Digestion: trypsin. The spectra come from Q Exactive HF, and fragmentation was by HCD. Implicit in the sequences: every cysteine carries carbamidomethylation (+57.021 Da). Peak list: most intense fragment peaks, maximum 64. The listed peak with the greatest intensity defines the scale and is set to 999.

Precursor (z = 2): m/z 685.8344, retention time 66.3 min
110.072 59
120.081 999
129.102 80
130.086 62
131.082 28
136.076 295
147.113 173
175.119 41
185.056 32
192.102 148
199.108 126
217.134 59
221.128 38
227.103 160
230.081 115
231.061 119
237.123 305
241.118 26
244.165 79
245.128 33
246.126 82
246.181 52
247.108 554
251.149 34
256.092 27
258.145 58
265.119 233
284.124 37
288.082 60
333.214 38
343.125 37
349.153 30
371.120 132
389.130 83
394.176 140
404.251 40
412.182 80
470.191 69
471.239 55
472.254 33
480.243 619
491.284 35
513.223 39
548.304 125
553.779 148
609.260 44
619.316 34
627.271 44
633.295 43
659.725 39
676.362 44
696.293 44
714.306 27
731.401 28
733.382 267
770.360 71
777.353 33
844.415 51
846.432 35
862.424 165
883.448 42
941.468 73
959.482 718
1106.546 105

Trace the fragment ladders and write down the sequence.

The precursor at m/z 685.8344 with charge 2+ has a neutral mass of 1369.654 Da.

The y-ion series, read from the C-terminus, with a start of 19.018 (water plus a proton):
y1 147.113: +128.095 = K
y2 246.181: +99.068 = V
y3 333.214: +87.033 = S
y4 404.251: +71.037 = A
y5 491.284: +87.033 = S
y6 548.304: +57.020 = G
y7 676.362: +128.058 = Q
y8 733.382: +57.020 = G
y9 862.424: +129.042 = E
y10 959.482: +97.058 = P
y11 1106.546: +147.064 = F
Whole peptide (MH+) minus the last y ion: 264.12 = a gap consistent with T + Y

From these steps alone: (264.12 Da)FPEGQGSASVK.

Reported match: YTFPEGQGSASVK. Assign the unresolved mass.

Gap 264.12 -> YT (264.111)
Total: 1369.651 Da calculated, 1369.654 Da from the precursor.

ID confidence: 99%
Annotation:
120.081 imm. F
129.102 y1-H2O
130.086 y1-NH3
136.076 imm. Y
147.113 y1
199.108 int(PE-CO)
217.134 int(FP-CO)
227.103 int(PE)
237.123 a2
245.128 int(FP)
246.181 y2
247.108 b2-H2O
258.145 int(ASV)
265.119 b2
284.124 int(PEG)
333.214 y3
394.176 b3-H2O
404.251 y4
412.182 int(PEGQ)
471.239 y10-H2O++
480.243 y10++
491.284 y5
548.304 y6
553.779 y11++
676.362 y7
733.382 y8
844.415 y9-H2O
862.424 y9
941.468 y10-H2O
959.482 y10
1106.546 y11